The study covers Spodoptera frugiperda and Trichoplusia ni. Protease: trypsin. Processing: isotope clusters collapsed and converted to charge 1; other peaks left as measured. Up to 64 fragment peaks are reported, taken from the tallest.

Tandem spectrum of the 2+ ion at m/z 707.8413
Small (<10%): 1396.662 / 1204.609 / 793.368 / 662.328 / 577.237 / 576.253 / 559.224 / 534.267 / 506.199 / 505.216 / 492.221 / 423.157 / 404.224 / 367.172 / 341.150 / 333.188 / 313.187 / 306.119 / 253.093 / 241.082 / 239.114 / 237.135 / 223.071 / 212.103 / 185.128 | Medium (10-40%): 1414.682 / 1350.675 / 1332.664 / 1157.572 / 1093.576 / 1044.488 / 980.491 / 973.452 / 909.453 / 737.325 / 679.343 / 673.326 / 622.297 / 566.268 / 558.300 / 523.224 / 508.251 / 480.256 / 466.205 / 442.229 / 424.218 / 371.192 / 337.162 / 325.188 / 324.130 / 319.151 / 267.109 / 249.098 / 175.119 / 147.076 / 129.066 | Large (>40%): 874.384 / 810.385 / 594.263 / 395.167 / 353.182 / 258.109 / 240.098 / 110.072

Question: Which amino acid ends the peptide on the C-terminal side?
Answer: The residue is arginine (R).

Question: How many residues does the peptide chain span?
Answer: Its length is 13 residues.

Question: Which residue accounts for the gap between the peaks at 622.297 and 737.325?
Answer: Measured gap 115.028 versus residue mass 115.027: a match to aspartate (D).

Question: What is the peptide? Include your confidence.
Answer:
- EQLAVHDAM(+15.99)ASAR | very high, 99%

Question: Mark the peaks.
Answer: 175.119 [y1+]; 333.188 [y3+]; 404.224 [y4+]; 622.297 [y6+]; 737.325 [y7+]; 874.384 [y8+]; 973.452 [y9+]; 1044.488 [y10+]; 1157.572 [y11+]; 258.109 [b2+]; 371.192 [b3+]; 442.229 [b4+]; 558.300 [y6-CH4SO+]; 673.326 [y7-CH4SO+]; 810.385 [y8-CH4SO+]; 909.453 [y9-CH4SO+]; 980.491 [y10-CH4SO+]; 1093.576 [y11-CH4SO+]; 240.098 [b2-H2O+]; 241.082 [b2-NH3+]; 353.182 [b3-H2O+]; 424.218 [b4-H2O+]; 1414.682 [precursor+]; 313.187 [QLA internal]; 324.130 [HDA internal]; 110.072 [imm H]

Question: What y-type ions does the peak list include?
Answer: y1, y3, y4, y6, y7, y8, y9, y10 and y11.

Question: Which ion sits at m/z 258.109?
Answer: The m/z 258.109 peak is b2+, meaning the first 2 residues (EQ), charge 1+.

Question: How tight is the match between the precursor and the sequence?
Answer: Expected m/z 707.8408; deviation +0.7 ppm.